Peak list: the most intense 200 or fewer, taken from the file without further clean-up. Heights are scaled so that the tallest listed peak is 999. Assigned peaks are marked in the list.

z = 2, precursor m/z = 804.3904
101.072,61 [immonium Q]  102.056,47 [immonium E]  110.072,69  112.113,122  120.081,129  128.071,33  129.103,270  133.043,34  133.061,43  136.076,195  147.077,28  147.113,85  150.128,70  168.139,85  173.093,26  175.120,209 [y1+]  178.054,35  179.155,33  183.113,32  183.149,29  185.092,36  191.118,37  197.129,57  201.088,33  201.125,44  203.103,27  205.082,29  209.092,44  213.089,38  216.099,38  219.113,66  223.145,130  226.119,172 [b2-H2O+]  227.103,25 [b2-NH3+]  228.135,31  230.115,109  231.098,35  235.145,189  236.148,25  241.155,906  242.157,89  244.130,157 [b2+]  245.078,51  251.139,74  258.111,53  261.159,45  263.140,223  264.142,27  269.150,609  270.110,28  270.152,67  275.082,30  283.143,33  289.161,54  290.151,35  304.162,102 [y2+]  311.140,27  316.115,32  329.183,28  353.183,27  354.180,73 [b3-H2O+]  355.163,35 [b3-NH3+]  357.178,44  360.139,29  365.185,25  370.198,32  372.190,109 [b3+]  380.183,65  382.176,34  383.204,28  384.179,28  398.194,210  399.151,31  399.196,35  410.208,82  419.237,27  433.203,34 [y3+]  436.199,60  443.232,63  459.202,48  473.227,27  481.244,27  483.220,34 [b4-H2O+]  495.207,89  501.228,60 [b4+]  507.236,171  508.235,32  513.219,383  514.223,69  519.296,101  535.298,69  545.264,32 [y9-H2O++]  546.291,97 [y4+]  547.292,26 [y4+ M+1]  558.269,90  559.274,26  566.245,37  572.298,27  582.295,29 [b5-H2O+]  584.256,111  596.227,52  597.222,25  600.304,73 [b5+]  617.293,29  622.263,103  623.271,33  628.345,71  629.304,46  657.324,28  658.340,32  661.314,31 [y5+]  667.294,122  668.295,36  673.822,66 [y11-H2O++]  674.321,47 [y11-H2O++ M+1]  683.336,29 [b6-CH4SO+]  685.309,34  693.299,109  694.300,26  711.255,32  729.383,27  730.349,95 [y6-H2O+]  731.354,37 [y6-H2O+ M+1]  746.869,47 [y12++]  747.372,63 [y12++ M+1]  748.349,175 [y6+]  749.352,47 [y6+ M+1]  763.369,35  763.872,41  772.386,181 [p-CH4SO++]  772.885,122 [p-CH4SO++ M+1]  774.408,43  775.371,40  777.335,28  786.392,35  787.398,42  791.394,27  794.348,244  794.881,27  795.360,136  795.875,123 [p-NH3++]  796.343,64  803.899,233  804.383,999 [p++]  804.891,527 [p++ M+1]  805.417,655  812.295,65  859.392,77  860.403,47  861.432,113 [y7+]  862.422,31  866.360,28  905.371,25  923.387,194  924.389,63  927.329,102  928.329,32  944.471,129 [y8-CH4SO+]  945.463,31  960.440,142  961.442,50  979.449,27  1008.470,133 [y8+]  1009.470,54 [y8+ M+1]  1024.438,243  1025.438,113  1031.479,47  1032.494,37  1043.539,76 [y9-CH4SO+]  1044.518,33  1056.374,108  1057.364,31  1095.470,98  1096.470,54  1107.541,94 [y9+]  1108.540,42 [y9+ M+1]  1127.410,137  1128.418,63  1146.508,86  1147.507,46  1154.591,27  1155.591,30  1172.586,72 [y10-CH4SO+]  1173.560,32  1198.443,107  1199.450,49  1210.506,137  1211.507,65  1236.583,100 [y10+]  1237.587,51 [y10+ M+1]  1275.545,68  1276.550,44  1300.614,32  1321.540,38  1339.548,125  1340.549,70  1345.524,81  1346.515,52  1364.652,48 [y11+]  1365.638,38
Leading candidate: N[+0.9840]KQEVM[+15.9949]ISDLEER
Chance of being right: 99%
Elemental formula: C65H110N18O27S | Precursor mass error: +9.6 ppm | Intensity explained: 28% | Cleavages seen: 12 of 12 | Species: Homo sapiens | Order taken from the database: none

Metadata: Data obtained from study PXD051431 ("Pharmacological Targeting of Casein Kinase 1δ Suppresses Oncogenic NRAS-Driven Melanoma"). The sample was prepared from Homo sapiens. The digesting enzyme was trypsin. MS/MS on Q Exactive, fragmentation by HCD.